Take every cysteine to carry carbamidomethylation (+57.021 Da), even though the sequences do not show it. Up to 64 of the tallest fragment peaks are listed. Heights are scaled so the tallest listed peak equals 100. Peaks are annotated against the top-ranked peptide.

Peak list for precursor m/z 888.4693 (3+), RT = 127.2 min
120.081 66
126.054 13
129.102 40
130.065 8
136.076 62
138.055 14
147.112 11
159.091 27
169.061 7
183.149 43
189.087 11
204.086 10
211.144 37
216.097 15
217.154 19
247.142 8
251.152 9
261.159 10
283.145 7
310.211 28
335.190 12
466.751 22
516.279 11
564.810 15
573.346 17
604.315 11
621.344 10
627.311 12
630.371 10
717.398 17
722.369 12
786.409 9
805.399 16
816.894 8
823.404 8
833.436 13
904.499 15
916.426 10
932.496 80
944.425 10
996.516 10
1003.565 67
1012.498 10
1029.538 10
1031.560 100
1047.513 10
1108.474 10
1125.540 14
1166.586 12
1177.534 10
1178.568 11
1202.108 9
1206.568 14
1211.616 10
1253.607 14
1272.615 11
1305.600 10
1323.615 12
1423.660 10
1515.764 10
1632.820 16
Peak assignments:
mz,ion
217.154,y2 +VV
604.315,y5 +HSY
1047.513,y9
1323.615,y11 +FE
1632.820,y14 +PIV
573.346,b5
630.371,b6 +G
717.398,b7 +S
932.496,b9 +SQ
466.751,b9++
1031.560,b10 +V
516.279,b10++
564.810,b11++ +P
621.344,b12++ +I
1305.600,y11-H2O
904.499,a9
1003.565,a10
183.149,internal PI-CO
211.144,internal PI
216.097,internal SQ
247.142,internal FV
251.152,internal LH
261.159,internal IF
310.211,internal VPI
120.081,immonium F
136.076,immonium Y
Candidate: GRIFVGSSQVPIVFENTDLHSYVV
Reliability: strong, 90%
Monoisotopic mass: 2662.3755 Da
Precursor error: +4.0 ppm
Intensity explained: 63%
Cleavages seen: 11 of 23
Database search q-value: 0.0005
Source protein: Nidogen-1 (NID1, P14543)
Protein's organism: Homo sapiens
Peptide ends: one end was not made by the enzyme
Order not fixed by the main ion series: G1-V5, S8-Q9, F14-E15, N16-L19, H20-Y22

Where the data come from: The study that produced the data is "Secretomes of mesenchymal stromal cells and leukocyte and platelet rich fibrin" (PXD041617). The specimen is from Homo sapiens. Experimental condition: material: L-PRF conditioned medium; extract: conditioned medium, 3 kDa ultrafiltration. Proteolysis: trypsin. The instrument was LTQ Orbitrap Elite, and the fragmentation method was HCD.